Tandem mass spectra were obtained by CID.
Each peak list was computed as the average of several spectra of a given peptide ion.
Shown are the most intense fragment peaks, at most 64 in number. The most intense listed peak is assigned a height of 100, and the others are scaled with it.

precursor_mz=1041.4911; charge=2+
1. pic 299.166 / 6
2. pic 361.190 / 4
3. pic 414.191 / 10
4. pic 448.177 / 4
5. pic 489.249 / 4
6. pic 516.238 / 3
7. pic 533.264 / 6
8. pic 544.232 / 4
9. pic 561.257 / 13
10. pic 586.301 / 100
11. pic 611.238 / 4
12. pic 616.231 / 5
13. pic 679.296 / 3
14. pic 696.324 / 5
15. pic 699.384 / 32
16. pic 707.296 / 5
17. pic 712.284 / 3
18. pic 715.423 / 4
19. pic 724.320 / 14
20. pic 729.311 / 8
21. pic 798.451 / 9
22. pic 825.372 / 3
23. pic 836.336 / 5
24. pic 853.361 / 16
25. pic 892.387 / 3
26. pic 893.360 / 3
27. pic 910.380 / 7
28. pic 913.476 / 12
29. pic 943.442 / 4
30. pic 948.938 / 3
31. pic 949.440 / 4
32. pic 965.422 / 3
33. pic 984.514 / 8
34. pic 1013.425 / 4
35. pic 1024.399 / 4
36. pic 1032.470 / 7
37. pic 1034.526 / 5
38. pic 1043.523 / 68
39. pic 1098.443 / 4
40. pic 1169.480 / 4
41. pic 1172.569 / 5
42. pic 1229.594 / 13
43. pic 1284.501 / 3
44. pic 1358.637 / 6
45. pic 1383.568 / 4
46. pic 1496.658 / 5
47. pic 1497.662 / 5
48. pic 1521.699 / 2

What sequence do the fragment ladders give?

The precursor ion (m/z 1041.4911, charge 2+) has a neutral mass of 2080.968 Da.

y series (read from the C-terminus; start 19.018, water plus a proton):
y2 361.190: +342.172 = a gap that may be R + W (this step gives no order)
y3 489.249: +128.059 = Q
y4 586.301: +97.052 = P
y5 699.384: +113.083 = L/I
y6 798.451: +99.067 = V
y7 913.476: +115.025 = D
y8 984.514: +71.038 = A
y10 1172.569: +188.055 = a gap that may be G + M (this step gives no order)
y11 1229.594: +57.025 = G
y12 1358.637: +129.043 = E
y13 1521.699: +163.062 = Y
Step from the last y ion to MH+: 560.28 = a gap that this step does not resolve

b ions read from the N-terminal end; the starting point is a proton (1.007):
b? 299.166: +298.159 = a gap that this step does not resolve
b? 414.191: +115.025 = D
b? 561.257: +147.066 = F
b? 724.320: +163.063 = Y
b? 853.361: +129.041 = E
b? 910.380: +57.019 = G
b? 1098.443: +188.063 = a gap that may be G + M, or S + T (this step gives no order)
b? 1169.480: +71.037 = A
b? 1284.501: +115.021 = D
b? 1383.568: +99.067 = V
b? 1496.658: +113.090 = L/I

From these steps alone: [298.159 Da]DFYEG[188.063 Da]ADVLPQ[342.172 Da]. L = Leu or Ile.

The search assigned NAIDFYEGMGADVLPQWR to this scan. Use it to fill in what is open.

298.159 = NAI (calculated 298.164)
188.063 = MG (calculated 188.062)
342.172 = WR (calculated 342.180)
Calculated mass 2080.968 Da; observed 2080.968 Da.

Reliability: almost certain
Fragment matches:
299.166: b3
361.190: y2
414.191: b4
489.249: y3
533.264: a5
544.232: b5-NH3
561.257: b5
586.301: y4
696.324: a6
699.384: y5
707.296: b6-NH3
724.320: b6
798.451: y6
825.372: a7
836.336: b7-NH3
853.361: b7
892.387: y15(2+)
893.360: b8-NH3
910.380: b8
913.476: y7
948.938: y16(2+)
949.440: y16(2+) M+1
984.514: y8
1024.399: b9-NH3
1032.470: precursor-H2O(2+)
1098.443: b10
1169.480: b11
1172.569: y10
1229.594: y11
1284.501: b12
1358.637: y12
1383.568: b13
1496.658: b14
1497.662: b14 M+1
1521.699: y13